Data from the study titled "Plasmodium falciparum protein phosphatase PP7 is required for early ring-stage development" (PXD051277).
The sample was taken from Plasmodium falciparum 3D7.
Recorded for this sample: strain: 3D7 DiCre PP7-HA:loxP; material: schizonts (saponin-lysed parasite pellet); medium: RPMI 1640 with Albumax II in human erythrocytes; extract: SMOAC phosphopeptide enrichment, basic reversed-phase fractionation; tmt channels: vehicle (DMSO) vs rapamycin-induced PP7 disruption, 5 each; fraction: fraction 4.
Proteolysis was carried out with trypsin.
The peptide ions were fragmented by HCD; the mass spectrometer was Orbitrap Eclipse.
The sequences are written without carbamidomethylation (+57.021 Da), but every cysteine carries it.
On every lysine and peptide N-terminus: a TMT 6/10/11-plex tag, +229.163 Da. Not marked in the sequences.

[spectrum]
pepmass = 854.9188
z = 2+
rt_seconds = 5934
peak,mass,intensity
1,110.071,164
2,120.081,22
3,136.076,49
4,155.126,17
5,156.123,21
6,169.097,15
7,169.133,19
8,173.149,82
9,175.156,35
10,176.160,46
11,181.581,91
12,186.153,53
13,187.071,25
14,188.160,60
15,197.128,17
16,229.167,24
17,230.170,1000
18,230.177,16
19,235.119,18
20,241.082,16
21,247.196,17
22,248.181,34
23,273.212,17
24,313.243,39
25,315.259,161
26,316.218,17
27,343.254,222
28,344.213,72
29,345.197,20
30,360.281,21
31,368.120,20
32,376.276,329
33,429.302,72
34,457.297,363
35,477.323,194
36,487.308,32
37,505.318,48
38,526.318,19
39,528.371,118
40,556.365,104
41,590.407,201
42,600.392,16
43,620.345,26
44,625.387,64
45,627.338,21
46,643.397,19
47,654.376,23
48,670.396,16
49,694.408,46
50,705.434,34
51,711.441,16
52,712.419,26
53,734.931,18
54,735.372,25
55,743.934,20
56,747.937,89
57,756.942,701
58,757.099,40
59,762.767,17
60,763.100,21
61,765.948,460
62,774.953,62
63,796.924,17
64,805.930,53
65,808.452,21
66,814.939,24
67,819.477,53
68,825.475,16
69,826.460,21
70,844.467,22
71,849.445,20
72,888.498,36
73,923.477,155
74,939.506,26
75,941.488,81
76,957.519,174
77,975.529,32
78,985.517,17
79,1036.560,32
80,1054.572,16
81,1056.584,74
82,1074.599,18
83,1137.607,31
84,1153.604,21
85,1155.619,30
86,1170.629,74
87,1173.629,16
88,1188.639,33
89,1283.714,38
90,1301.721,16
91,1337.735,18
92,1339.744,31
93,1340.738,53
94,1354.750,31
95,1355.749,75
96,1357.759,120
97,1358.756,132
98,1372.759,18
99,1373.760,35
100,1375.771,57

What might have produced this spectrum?
LNVS[+79.9663]S[+79.9663]NDITK 98%

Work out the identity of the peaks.
cleaved tag at 230.170, a1 at 315.259, b1 at 343.254, y1 at 376.276, a2 at 429.302, b2 at 457.297, y2 at 477.323, a3 at 528.371, b3 at 556.365, y3 at 590.407, b4-H3PO4 at 625.387, y4 at 705.434, precursor-H3PO4²⁺ at 805.930, y5 at 819.477, y6-H3PO4 at 888.498